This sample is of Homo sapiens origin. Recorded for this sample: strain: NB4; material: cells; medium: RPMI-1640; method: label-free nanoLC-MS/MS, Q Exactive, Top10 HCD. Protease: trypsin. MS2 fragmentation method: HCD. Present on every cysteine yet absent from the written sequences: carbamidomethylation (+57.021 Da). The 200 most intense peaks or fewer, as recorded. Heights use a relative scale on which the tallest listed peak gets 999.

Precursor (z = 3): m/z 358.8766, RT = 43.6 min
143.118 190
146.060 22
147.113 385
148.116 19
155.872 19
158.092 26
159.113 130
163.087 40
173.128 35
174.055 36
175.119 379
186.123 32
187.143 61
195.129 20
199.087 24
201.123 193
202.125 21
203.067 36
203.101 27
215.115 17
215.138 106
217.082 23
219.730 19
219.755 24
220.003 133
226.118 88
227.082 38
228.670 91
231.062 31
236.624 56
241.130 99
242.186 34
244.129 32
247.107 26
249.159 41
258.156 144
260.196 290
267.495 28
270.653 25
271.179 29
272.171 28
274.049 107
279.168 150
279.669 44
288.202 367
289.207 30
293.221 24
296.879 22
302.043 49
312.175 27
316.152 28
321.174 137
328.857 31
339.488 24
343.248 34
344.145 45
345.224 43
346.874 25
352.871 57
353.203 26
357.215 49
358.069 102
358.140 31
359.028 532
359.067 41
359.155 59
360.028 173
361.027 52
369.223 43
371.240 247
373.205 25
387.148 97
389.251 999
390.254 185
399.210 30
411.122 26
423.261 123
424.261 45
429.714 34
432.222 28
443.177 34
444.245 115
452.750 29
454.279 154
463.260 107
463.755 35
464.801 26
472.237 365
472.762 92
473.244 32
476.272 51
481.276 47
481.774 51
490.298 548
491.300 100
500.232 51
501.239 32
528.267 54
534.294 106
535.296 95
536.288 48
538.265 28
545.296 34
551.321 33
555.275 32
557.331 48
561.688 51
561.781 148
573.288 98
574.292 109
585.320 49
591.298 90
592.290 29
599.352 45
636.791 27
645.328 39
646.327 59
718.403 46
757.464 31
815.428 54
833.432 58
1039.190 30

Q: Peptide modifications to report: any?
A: No, none to report.

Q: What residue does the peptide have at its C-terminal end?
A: The residue is arginine (R).

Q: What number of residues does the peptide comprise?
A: Number of residues: 9.

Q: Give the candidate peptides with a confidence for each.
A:
  IKDDLTTIR [0.99]

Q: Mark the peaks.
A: 158.092 y1-NH3 | 175.119 y1 | 186.123 y3-H2O(2+) | 195.129 y3(2+) | 236.624 b4(2+) | 242.186 b2 | 271.179 y2-NH3 | 288.202 y2 | 289.207 y2 isotope | 344.145 DDL internal | 352.871 precursor-H2O(3+) | 353.203 precursor-H2O(3+) isotope | 357.215 b3 | 359.155 KDD internal | 371.240 y3-H2O | 389.251 y3 | 390.254 y3 isotope | 444.245 a4 | 472.237 b4 | 472.762 y8-NH3(2+) | 473.244 b4 isotope | 481.276 y8(2+) | 481.774 y8(2+) isotope | 490.298 y4 | 491.300 y4 isotope | 557.331 a5 | 585.320 b5 | 718.403 y6 | 815.428 y7-H2O | 833.432 y7